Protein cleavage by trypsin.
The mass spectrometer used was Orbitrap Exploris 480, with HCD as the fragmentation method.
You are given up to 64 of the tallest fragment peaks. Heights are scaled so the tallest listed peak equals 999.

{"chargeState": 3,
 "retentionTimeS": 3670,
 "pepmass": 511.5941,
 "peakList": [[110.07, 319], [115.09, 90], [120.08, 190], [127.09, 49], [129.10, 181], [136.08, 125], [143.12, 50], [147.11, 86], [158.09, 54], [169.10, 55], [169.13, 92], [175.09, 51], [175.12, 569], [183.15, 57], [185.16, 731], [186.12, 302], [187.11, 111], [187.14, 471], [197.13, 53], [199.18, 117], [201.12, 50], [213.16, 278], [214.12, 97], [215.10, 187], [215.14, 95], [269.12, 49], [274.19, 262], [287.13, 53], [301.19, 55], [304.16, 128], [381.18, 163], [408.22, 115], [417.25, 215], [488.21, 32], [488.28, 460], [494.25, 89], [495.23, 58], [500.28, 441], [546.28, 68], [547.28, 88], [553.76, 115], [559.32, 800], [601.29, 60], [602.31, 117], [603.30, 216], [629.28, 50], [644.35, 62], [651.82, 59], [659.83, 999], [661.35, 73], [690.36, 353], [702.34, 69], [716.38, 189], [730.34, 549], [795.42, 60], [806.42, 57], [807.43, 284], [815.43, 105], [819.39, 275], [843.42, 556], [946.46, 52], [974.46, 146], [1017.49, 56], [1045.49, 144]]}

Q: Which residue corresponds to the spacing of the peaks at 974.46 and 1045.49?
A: Delta = 71.03; match: alanine (A) (residue mass 71.04).

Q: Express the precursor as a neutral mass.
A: 1531.760 Da, which is the difference m/z − 1.00728 multiplied by 3.

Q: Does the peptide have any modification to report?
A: No modification to report.

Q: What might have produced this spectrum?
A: TIDRDELMAAIER [very strong, 99%]

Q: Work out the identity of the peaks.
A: {"175.12": "y1", "304.16": "y2", "417.25": "y3", "488.28": "y4", "559.32": "y5", "690.36": "y6", "602.31": "y10^2+", "215.14": "b2", "601.29": "b5", "730.34": "b6", "843.42": "b7", "974.46": "b8", "1045.49": "b9", "158.09": "y1-NH3", "287.13": "y2-NH3", "197.13": "b2-H2O", "187.14": "a2", "702.34": "a6", "815.43": "a7", "946.46": "a8"}